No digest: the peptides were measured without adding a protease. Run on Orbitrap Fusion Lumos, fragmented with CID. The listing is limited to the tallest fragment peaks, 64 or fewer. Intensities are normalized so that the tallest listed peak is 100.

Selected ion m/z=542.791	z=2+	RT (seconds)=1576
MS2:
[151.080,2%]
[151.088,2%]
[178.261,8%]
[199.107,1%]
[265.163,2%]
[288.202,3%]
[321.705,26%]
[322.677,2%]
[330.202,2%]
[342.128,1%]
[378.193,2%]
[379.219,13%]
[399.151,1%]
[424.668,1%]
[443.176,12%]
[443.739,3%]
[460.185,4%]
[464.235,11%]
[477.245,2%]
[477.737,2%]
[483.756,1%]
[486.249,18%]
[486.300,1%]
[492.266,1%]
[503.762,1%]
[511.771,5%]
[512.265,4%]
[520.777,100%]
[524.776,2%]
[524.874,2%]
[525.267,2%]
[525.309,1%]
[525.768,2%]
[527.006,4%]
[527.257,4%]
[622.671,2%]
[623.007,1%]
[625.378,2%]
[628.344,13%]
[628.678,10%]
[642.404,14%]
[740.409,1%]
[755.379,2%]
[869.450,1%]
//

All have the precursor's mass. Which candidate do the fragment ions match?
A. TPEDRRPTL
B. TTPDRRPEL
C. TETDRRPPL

Choice A (TPEDRRPTL). Matched b and y ions per candidate: 12 for A, 2 for B and 2 for C.

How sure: 99%
Annotation: b2 199.107, y5^2+ 321.705, y3 330.202, internal-PED 342.128, b6^2+ 378.193, y6^2+ 379.219, b4 443.176, y7^2+ 443.739, b8^2+ 477.245, y8-NH3^2+ 483.756, y4 486.300, y8^2+ 492.266, y5-NH3 625.378, y5 642.404, y6-NH3 740.409, b6 755.379, y7-NH3 869.450